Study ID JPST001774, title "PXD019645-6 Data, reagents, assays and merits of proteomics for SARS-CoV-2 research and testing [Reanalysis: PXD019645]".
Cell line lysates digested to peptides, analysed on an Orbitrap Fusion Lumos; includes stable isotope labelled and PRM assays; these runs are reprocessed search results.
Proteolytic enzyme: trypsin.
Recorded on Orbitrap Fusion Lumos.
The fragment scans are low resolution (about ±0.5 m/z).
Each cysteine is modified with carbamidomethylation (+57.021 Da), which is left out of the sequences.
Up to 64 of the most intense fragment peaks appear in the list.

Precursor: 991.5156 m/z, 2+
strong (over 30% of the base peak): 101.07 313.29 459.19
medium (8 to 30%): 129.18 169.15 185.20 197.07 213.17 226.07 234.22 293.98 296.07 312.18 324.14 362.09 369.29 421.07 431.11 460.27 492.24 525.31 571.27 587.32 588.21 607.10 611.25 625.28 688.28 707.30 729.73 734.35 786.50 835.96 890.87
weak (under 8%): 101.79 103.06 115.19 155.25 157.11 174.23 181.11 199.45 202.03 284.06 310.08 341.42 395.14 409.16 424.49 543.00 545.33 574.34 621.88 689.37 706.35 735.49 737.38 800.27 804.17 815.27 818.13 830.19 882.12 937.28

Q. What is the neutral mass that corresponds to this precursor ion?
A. 1981.017 Da; that is (m/z − 1.00728) times 2.

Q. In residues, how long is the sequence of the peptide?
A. 18 residues.

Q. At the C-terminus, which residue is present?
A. Lysine, written K.

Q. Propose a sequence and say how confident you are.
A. SPQPDPVDTPTIFKPQSK, 0.99

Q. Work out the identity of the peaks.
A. 129.18: y1-H2O; 157.11: a2; 185.20: b2; 234.22: y2; 296.07: b3-NH3; 313.29: b3; 362.09: y3; 459.19: y4; 460.27: y4 isotope; 525.31: b5; 587.32: y5; 729.73: y13++; 734.35: y6; 735.49: y6 isotope; 937.28: b9

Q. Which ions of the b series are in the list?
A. b2, b3, b5 and b9.